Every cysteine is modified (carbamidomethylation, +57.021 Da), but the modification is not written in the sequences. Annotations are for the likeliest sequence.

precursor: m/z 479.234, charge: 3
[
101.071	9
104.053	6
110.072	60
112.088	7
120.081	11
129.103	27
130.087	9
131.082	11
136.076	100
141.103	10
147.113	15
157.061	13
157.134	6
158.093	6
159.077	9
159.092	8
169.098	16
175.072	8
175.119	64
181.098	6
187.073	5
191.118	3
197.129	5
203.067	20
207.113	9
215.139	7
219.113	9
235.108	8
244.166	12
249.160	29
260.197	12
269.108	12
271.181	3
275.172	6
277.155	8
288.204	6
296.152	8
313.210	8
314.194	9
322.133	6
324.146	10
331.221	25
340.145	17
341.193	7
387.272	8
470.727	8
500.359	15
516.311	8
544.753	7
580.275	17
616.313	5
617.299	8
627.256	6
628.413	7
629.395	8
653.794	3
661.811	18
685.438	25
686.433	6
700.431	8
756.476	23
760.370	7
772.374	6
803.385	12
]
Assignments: 175.12 = y_1; 331.22 = y_2; 544.75 = y_8(2+); 580.28 = y_9(2+); 661.81 = y_10(2+); 277.16 = b_2; 158.09 = y_1-NH3; 313.21 = y_2-H2O; 314.19 = y_2-NH3; 616.31 = y_5-H2O; 617.30 = y_5-NH3; 803.39 = y_6-NH3; 470.73 = y_7-NH3(2+); 249.16 = a_2; 207.11 = internal YA-CO; 235.11 = internal YA; 269.11 = internal MH; 296.15 = internal HW-CO; 324.15 = internal HW; 340.15 = internal AMH; 104.05 = imm M; 110.07 = imm H; 112.09 = imm R-NH3; 136.08 = imm Y; 159.09 = imm W
Call: IYAMHWSTDRR
Match probability: 0.99
Lower-ranked matches: n/a
Formula: C63H94N20O17S; Source protein: Guanine nucleotide-binding protein beta subunit (gnb-1, F5HH30); Taxon: Neurospora crassa

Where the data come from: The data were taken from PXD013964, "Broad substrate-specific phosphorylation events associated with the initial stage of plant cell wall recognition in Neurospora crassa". Sample origin: Neurospora crassa. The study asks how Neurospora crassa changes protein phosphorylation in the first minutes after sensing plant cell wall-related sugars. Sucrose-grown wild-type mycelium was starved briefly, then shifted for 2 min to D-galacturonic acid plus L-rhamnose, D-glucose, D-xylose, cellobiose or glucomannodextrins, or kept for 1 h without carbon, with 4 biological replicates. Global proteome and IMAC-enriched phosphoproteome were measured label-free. Cleaved with trypsin. The mass spectrometer was Q Exactive.